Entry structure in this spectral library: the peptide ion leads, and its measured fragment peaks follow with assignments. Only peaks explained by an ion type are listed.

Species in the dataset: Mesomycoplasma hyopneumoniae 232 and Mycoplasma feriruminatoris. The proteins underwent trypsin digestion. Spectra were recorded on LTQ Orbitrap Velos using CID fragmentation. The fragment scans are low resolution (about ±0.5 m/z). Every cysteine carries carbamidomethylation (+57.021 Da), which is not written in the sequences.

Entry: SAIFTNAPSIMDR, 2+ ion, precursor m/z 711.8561
419.24, int 73 [b(4)]
421.22, int 165 [y(3)]
502.37, int 98 [b(5)-18]
520.27, int 79 [b(5)]
567.43, int 299 [y(10)-18^2]
576.47, int 178 [y(10)^2]
616.39, int 114 [b(6)-18]
617.34, int 169 [b(6)-17]
618.32, int 54 [b(6)-17 M+1]
621.29, int 66 [y(5)]
624.05, int 321 [y(11)-18^2]
632.82, int 104 [y(11)^2]
677.38, int 56 [a(7)]
718.39, int 999 [y(6)]
719.40, int 308 [y(6) M+1]
789.43, int 608 [y(7)]
790.41, int 186 [y(7) M+1]
903.48, int 583 [y(8)]
904.48, int 186 [y(8) M+1]
1004.52, int 431 [y(9)]
1005.53, int 139 [y(9) M+1]
1134.52, int 78 [y(10)-17]
1151.66, int 263 [y(10)]
1152.65, int 122 [y(10) M+1]
Certainty: 99%

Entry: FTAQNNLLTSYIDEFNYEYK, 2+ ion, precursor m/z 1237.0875
421.27, int 107 [y(3)-18]
602.42, int 109 [y(4)]
716.40, int 338 [y(5)]
717.34, int 127 [y(5) M+1]
863.39, int 294 [y(6)]
864.55, int 169 [y(6) M+1]
884.59, int 135 [b(8)-18]
902.65, int 103 [b(8)]
985.61, int 119 [b(9)-18]
986.56, int 133 [b(9)-17]
992.49, int 318 [y(7)]
993.65, int 116 [y(7) M+1]
1107.52, int 570 [y(8)]
1108.57, int 349 [y(8) M+1]
1383.70, int 419 [y(10)]
1470.81, int 999 [y(11)]
1471.71, int 870 [y(11) M+1]
1571.70, int 858 [y(12)]
1572.80, int 801 [y(12) M+1]
1684.92, int 556 [y(13)]
1685.90, int 412 [y(13) M+1]
1798.02, int 121 [y(14)]
Certainty: 99%

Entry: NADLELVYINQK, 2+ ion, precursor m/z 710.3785
372.19, int 75 [y(3)-17]
389.19, int 377 [y(3)]
390.26, int 37 [y(3) M+1]
414.24, int 78 [b(4)]
502.34, int 253 [y(4)]
503.33, int 42 [y(4) M+1]
525.33, int 33 [b(5)-18]
526.31, int 40 [b(5)-17]
543.29, int 140 [b(5)]
544.37, int 40 [b(5) M+1]
638.41, int 35 [b(6)-18]
639.36, int 80 [b(6)-17]
648.50, int 63 [y(5)-17]
656.43, int 222 [b(6)]
657.37, int 42 [b(6) M+1]
665.40, int 999 [y(5)]
666.42, int 217 [y(5) M+1]
737.50, int 31 [b(7)-18]
738.43, int 157 [b(7)-17]
739.53, int 38 [b(7)-17 M+1]
755.44, int 348 [b(7)]
756.38, int 80 [b(7) M+1]
764.45, int 438 [y(6)]
765.48, int 99 [y(6) M+1]
877.55, int 359 [y(7)]
878.56, int 117 [y(7) M+1]
901.46, int 92 [b(8)-17]
918.53, int 136 [b(8)]
919.66, int 47 [b(8) M+1]
1006.65, int 206 [y(8)]
1007.70, int 68 [y(8) M+1]
1014.66, int 60 [b(9)-17]
1031.56, int 335 [b(9)]
1032.64, int 147 [b(9) M+1]
1119.65, int 77 [y(9)]
1120.74, int 46 [y(9) M+1]
1234.75, int 97 [y(10)]
Certainty: 99%

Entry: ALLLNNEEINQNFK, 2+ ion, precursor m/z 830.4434
298.14, int 125 [b(3)]
408.23, int 165 [y(3)]
519.27, int 92 [y(4)-17]
536.30, int 120 [y(4)]
616.49, int 67 [y(10)-18^2]
622.37, int 105 [b(6)-17]
633.35, int 169 [y(5)-17]
650.35, int 999 [y(5)]
651.34, int 272 [y(5) M+1]
682.05, int 239 [y(11)^2]
738.68, int 325 [y(12)^2]
751.40, int 177 [b(7)-17]
763.43, int 507 [y(6)]
764.42, int 172 [y(6) M+1]
768.47, int 79 [b(7)]
875.47, int 66 [y(7)-17]
880.48, int 154 [b(8)-17]
892.49, int 646 [y(7)]
893.49, int 260 [y(7) M+1]
897.48, int 97 [b(8)]
993.56, int 148 [b(9)-17]
994.53, int 97 [b(9)-17 M+1]
1010.62, int 142 [b(9)]
1011.58, int 78 [b(9) M+1]
1021.54, int 347 [y(8)]
1022.51, int 169 [y(8) M+1]
1118.55, int 75 [y(9)-17]
1135.59, int 412 [y(9)]
1136.58, int 195 [y(9) M+1]
1232.60, int 132 [y(10)-17]
1249.63, int 670 [y(10)]
1250.62, int 339 [y(10) M+1]
1252.66, int 77 [b(11)]
1362.71, int 201 [y(11)]
1363.67, int 125 [y(11) M+1]
Certainty: 90%

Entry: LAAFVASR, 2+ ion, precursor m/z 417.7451
157.06, int 152 [a(2) or y(1)-18]
175.11, int 22 [y(1)]
185.05, int 306 [b(2)]
256.12, int 167 [b(3)]
262.10, int 68 [y(2)]
290.14, int 38 [y(5)^2]
325.61, int 74 [y(6)^2]
333.15, int 306 [y(3)]
375.18, int 220 [a(4)]
432.22, int 471 [y(4)]
433.18, int 51 [y(4) M+1]
474.23, int 58 [a(5)]
502.24, int 155 [b(5)]
503.32, int 24 [b(5) M+1]
573.34, int 63 [b(6)]
579.30, int 405 [y(5)]
580.35, int 71 [y(5) M+1]
650.32, int 999 [y(6)]
651.28, int 169 [y(6) M+1]
721.37, int 83 [y(7)]
722.36, int 19 [y(7) M+1]
Certainty: 99%

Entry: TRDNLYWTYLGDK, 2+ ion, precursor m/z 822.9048
319.09, int 470 [y(3)]
432.20, int 500 [y(4)]
572.36, int 234 [a(5)]
595.30, int 598 [y(5)]
600.24, int 268 [b(5)]
696.35, int 852 [y(6)]
697.44, int 173 [y(6) M+1]
763.42, int 854 [b(6)]
764.37, int 264 [b(6) M+1]
882.42, int 880 [y(7)]
883.41, int 255 [y(7) M+1]
949.44, int 999 [b(7)]
950.49, int 381 [b(7) M+1]
1022.49, int 175 [a(8)]
1032.47, int 414 [b(8)-18]
1045.46, int 413 [y(8)]
1050.47, int 645 [b(8)]
1051.57, int 297 [b(8) M+1]
1185.57, int 222 [a(9)]
1213.56, int 748 [b(9)]
1214.62, int 465 [b(9) M+1]
1272.70, int 158 [y(10)]
1326.62, int 884 [b(10)]
1327.63, int 508 [b(10) M+1]
1383.67, int 302 [b(11)]
1384.68, int 229 [b(11) M+1]
1387.73, int 171 [y(11)]
1498.69, int 662 [b(12)]
1499.72, int 521 [b(12) M+1]
Certainty: 99%